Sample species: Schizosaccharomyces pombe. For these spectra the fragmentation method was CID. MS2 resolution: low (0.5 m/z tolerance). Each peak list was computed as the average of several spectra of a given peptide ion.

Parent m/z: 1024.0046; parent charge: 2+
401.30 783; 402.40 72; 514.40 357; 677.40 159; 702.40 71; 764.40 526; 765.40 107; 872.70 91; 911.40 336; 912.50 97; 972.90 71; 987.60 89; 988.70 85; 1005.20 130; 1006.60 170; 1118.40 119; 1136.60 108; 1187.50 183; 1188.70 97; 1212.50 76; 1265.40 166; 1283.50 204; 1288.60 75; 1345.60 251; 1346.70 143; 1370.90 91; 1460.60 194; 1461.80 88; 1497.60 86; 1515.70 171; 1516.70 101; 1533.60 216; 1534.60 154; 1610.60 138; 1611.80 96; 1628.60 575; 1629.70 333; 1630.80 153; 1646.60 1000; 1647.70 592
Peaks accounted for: {"401.30": "y3 +PER", "514.40": "y4 +I", "677.40": "y5 +Y", "764.40": "y6 +S", "911.40": "y7 +F", "1187.50": "y9 +YL", "1288.60": "y10 +T", "1345.60": "y11 +G", "1460.60": "y12 +D", "872.70": "y15++ +IGL", "702.40": "b7", "1136.60": "b11", "1283.50": "b12 +F", "1533.60": "b14 +SY", "1646.60": "b15 +I", "1006.60": "y8-H2O", "1005.20": "b10-H2O", "1118.40": "b11-H2O", "1265.40": "b12-H2O", "1515.70": "b14-H2O", "1628.60": "b15-H2O", "402.40": "y3 isotope", "765.40": "y6 isotope", "912.50": "y7 isotope", "1188.70": "y9 isotope", "1346.70": "y11 isotope", "1516.70": "b14-H2O isotope", "1534.60": "b14 isotope", "1629.70": "b15-H2O isotope", "1647.70": "b15 isotope"}
Call: SSEIGLDGTYLFSYIPER (99%)
Chemical formula: C93H139N21O31 | Calculated mass: 2045.9946 Da | Matched intensity: 89% | Bond coverage: 10 of 17 | From protein: U3 small nucleolar RNA-associated protein 10 (utp10, O60179) | Location: 585-602